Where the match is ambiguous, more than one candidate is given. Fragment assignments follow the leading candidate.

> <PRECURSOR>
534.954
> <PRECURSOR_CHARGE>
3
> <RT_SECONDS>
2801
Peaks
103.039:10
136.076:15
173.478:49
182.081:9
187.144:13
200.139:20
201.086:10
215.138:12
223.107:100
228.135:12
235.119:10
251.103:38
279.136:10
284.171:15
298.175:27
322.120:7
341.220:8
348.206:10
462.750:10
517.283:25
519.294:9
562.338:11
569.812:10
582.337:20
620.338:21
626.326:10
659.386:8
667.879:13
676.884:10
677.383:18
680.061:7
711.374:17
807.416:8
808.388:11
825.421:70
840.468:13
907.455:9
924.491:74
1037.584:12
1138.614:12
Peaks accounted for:
y(2): 284.171
y(5): 582.337
y(6): 711.374
y(7): 825.421
y(8): 924.491
y(8)(2+): 462.750
y(9): 1037.584
y(9)(2+): 519.294
y(10): 1138.614
y(10)(2+): 569.812
y(11)(2+): 620.338
y(12)(2+): 676.884
b(2): 251.103
y(7)-H2O: 807.416
y(7)-NH3: 808.388
y(8)-NH3: 907.455
y(12)-H2O(2+): 667.879
a(2): 223.107
internal LT-CO: 187.144
internal NI-CO: 200.139
internal EA: 201.086
internal LT: 215.138
internal NI: 228.135
Imm-Y: 136.076
Possible identities:
- SYLTTIVNEANIHK	99%
Cleavages seen: 9 of 13
From protein: Elongation factor 3 (tef3, B6K119)
Residues: 394-407
Organism: Schizosaccharomyces japonicus
Neutral mass: 1601.840 Da
Residues the ladder does not order: S1-Y2, A10-I12, H13-K14

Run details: The sample derives from Schizosaccharomyces japonicus. Recorded for this sample: material: vegetative cells; genotype: Pab2-TurboID fusion; treatment: bait: Pab2-TurboID proximity labeling; extract: streptavidin enrichment of biotinylated proteins. The proteins had been digested by trypsin. The instrument was Orbitrap Fusion, and the fragmentation method was HCD.